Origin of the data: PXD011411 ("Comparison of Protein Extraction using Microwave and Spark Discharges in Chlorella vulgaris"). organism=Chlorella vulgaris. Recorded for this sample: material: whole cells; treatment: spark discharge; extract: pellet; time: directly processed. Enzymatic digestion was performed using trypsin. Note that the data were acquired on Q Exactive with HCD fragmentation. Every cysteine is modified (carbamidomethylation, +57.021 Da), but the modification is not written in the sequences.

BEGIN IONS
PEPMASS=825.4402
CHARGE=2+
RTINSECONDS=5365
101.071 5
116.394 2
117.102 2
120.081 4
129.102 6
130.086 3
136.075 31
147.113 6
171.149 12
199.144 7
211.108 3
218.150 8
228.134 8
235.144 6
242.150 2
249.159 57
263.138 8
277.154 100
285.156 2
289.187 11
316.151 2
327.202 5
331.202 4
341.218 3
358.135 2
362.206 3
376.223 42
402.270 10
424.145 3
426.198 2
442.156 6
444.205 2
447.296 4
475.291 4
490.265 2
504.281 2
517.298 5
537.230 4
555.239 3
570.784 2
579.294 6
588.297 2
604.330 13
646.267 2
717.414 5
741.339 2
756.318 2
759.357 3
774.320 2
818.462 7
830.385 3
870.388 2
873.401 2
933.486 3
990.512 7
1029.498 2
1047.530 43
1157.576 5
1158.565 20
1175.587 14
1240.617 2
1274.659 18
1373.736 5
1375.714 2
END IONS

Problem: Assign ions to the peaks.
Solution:
277.15  b2
249.16  a2
1047.53  y11
376.22  b3
136.08  immonium Y
1158.57  y12-NH3
1274.66  y13
1175.59  y12
604.33  y6
171.15  int. VV-CO
289.19  y3
402.27  y4
263.14  int. YV
228.13  int. VQ
218.15  y2
990.51  y10
199.14  int. VV
818.46  y8
235.14  int. YV-CO
129.10  y1-H2O
147.11  y1
579.29  y12-H2O++
101.07  immonium Q
1373.74  y14
717.41  y7
517.30  y5
327.20  int. VVQ
1157.58  y12-H2O
475.29  b4
447.30  a4
362.21  int. YVV
130.09  y1-NH3
316.15  int. LSD
490.27  int. YVVQ
358.14  int. QGGD
588.30  y12++
285.16  int. VQG

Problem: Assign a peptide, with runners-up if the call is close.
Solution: IYVVQGGDTLSDIAAK
Match confidence: very strong, 99%

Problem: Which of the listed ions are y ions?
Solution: y1, y2, y3, y4, y5, y6, y7, y8, y10, y11, y12, y13 and y14.

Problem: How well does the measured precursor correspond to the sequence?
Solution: Calculation gives m/z 825.4409, hence an error of -0.8 ppm.